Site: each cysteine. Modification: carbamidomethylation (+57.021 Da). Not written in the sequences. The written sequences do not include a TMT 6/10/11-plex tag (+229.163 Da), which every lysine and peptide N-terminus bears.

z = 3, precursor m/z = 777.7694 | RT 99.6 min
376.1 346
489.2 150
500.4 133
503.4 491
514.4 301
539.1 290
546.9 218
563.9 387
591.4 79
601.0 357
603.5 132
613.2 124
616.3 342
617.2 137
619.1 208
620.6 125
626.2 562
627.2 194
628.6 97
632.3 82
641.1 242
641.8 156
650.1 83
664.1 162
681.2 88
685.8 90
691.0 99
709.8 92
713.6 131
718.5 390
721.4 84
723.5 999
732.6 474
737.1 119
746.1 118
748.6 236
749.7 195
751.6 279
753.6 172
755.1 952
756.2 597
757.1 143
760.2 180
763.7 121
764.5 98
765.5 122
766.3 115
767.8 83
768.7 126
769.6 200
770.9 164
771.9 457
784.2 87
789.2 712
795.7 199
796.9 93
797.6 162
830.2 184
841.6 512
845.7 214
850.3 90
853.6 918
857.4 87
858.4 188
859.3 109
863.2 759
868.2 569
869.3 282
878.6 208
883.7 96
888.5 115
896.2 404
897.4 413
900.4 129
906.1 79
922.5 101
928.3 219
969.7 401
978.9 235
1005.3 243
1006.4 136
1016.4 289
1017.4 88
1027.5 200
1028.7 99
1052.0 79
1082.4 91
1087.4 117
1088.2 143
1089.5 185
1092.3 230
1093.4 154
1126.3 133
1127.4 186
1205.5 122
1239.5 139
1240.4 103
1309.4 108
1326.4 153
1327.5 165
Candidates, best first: {"CLLPAGWVLSHLESYK": "99%"}
Modified residues: only the fixed ones; Formula: C103[13C]8H173N23[15N]2O27S; Mass error: +0.0 ppm; Share of listed intensity explained: 51%; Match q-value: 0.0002; Source protein: Cytochrome c oxidase subunit 8A, mitochondrial (Cox8a, Q64445); Location: 51-66; Protein's organism: Mus musculus; Order not shown by the fragments: C1-L3, P4-A5
Fragment ions: 376.1 = y1, 503.4 = y6++ or b2, 539.1 = y2, 563.9 = b8++, 603.5 = y8++, 616.3 = b3, 617.2 = b3 isotope, 626.2 = y3, 627.2 = y3 isotope, 723.5 = b11-H2O++, 732.6 = b11++, 746.1 = y10++, 755.1 = y4, 756.2 = y4 isotope, 771.9 = p-H2O+++, 784.2 = b5, 789.2 = b12++, 841.6 = b6, 853.6 = b13++, 858.4 = y13++, 868.2 = y5, 869.3 = y5 isotope, 897.4 = b14++, 906.1 = y14-H2O++, 1005.3 = y6, 1006.4 = y6 isotope, 1027.5 = b7, 1028.7 = b7 isotope, 1092.3 = y7, 1093.4 = y7 isotope, 1205.5 = y8, 1239.5 = b9, 1240.4 = b9 isotope

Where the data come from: The sample is from Mus musculus. Proteins were digested with trypsin. Note that fragmentation was by CID. MS2 resolution: low (0.5 m/z tolerance).